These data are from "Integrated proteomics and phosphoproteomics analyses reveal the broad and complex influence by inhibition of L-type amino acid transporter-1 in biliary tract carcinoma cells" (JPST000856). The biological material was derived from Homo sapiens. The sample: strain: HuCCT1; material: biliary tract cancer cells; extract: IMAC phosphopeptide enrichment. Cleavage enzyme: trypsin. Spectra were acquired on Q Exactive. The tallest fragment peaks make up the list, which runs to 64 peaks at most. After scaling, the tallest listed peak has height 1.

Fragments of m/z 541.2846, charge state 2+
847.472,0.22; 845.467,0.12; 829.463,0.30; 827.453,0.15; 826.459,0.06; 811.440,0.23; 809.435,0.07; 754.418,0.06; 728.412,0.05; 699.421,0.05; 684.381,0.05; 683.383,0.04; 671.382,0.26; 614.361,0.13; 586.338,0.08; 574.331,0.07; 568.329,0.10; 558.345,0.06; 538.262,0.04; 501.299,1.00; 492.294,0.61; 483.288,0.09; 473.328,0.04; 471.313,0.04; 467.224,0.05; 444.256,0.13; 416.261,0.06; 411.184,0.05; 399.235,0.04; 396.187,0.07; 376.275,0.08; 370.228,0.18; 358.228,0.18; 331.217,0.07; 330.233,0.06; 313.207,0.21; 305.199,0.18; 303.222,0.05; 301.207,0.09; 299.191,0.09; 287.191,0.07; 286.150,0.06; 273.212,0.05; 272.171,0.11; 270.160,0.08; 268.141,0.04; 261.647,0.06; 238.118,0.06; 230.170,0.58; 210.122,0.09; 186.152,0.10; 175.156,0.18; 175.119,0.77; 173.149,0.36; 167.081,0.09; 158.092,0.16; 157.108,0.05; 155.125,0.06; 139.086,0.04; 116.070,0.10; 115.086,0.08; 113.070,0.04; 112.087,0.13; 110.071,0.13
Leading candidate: (tmt)-T(ph)PGTLQR
Match confidence: 0.60
Other possibilities: anything else (0.40)
What each peak is:
847.472,0.22 <n/a>; 845.467,0.12 <n/a>; 829.463,0.30 <n/a>; 827.453,0.15 <n/a>; 826.459,0.06 <n/a>; 811.440,0.23 <n/a>; 809.435,0.07 <n/a>; 754.418,0.06 <n/a>; 728.412,0.05 <n/a>; 699.421,0.05 <n/a>; 684.381,0.05 <n/a>; 683.383,0.04 <n/a>; 671.382,0.26 <y_6>; 614.361,0.13 <n/a>; 586.338,0.08 <n/a>; 574.331,0.07 <y_5>; 568.329,0.10 <b_4-H3PO4>; 558.345,0.06 <n/a>; 538.262,0.04 <n/a>; 501.299,1.00 <n/a>; 492.294,0.61 <precursor-H3PO4++>; 483.288,0.09 <n/a>; 473.328,0.04 <n/a>; 471.313,0.04 <n/a>; 467.224,0.05 <n/a>; 444.256,0.13 <n/a>; 416.261,0.06 <y_3>; 411.184,0.05 <b_1>; 399.235,0.04 <y_3-NH3>; 396.187,0.07 <n/a>; 376.275,0.08 <n/a>; 370.228,0.18 <n/a>; 358.228,0.18 <n/a>; 331.217,0.07 <n/a>; 330.233,0.06 <n/a>; 313.207,0.21 <n/a>; 305.199,0.18 <n/a>; 303.222,0.05 <n/a>; 301.207,0.09 <n/a>; 299.191,0.09 <n/a>; 287.191,0.07 <n/a>; 286.150,0.06 <y_2-NH3>; 273.212,0.05 <n/a>; 272.171,0.11 <n/a>; 270.160,0.08 <n/a>; 268.141,0.04 <n/a>; 261.647,0.06 <n/a>; 238.118,0.06 <n/a>; 230.170,0.58 <tag ion>; 210.122,0.09 <n/a>; 186.152,0.10 <n/a>; 175.156,0.18 <n/a>; 175.119,0.77 <y_1>; 173.149,0.36 <n/a>; 167.081,0.09 <n/a>; 158.092,0.16 <y_1-NH3>; 157.108,0.05 <y_1-H2O>; 155.125,0.06 <n/a>; 139.086,0.04 <n/a>; 116.070,0.10 <n/a>; 115.086,0.08 <n/a>; 113.070,0.04 <n/a>; 112.087,0.13 <imm R-NH3>; 110.071,0.13 <n/a>